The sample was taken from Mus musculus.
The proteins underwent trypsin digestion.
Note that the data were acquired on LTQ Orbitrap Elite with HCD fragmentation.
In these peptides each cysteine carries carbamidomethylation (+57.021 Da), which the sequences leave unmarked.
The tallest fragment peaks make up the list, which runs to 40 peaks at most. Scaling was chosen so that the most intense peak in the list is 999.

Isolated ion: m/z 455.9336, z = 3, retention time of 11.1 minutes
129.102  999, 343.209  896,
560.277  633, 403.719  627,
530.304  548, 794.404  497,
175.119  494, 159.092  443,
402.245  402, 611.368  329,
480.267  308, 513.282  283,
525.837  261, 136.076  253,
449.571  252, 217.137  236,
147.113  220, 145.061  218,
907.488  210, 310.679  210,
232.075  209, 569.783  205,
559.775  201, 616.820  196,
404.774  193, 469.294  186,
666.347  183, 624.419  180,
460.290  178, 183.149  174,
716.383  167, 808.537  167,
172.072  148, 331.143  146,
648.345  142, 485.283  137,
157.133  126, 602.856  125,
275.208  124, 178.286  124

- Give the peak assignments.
  y1 147.113
y2 275.208
y5 624.419
y7 808.537
y7 2+ 404.774
y8 2+ 469.294
y9 2+ 525.837
y11 2+ 611.368
b2 145.061
y1-H2O 129.102
y8-H2O 2+ 460.290
y11-NH3 2+ 602.856

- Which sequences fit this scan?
  #1 GSGNLEAIHVIKK (prob. 0.99)
Looks chimeric with: ARKEYWQNLR/3 at m/z 455.25, with y1 175.119, y3 402.245, b4 485.283, y4 530.304, b5 648.345, y5 716.383